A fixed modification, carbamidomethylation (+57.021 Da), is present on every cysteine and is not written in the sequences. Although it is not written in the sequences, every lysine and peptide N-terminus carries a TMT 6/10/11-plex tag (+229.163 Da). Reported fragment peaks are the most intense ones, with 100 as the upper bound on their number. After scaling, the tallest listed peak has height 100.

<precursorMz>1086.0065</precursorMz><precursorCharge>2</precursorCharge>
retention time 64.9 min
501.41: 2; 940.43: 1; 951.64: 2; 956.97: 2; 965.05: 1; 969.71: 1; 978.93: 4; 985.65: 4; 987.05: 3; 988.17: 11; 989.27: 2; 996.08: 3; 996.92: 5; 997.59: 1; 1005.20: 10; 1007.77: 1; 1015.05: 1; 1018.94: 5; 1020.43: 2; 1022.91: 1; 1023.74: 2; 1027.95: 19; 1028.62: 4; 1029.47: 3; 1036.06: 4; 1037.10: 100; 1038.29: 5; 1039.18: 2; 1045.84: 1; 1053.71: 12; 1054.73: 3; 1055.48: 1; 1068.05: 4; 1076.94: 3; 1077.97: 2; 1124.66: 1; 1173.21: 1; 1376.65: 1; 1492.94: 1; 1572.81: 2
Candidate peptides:
* TST[Phospho]PVRS[Phospho]PGGSTMM[Oxidation]K: 0.35
* TS[Phospho]TPVRS[Phospho]PGGSTMM[Oxidation]K: 0.15
* T[Phospho]STPVRS[Phospho]PGGSTM[Oxidation]MK: 0.15
* T[Phospho]STPVRS[Phospho]PGGSTMM[Oxidation]K: 0.10
Localization is not certain.
Precursor neutral mass: 2169.998 Da
Interpreted peaks (first sequence): precursor-H3PO4++ 1037.10 | y8 1053.71 | y8 isotope 1054.73 | b7-H3PO4 1020.43 | b3-H3PO4 501.41

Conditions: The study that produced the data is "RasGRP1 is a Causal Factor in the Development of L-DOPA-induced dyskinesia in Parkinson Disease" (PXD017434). Taxonomy: Mus musculus. Sample details: material: striatum; treatment: L-DOPA; extract: phosphopeptide enrichment (Fe-NTA). The proteins had been digested by trypsin. Spectra were recorded on Orbitrap Fusion using CID fragmentation. Fragment tolerance: 0.5 m/z.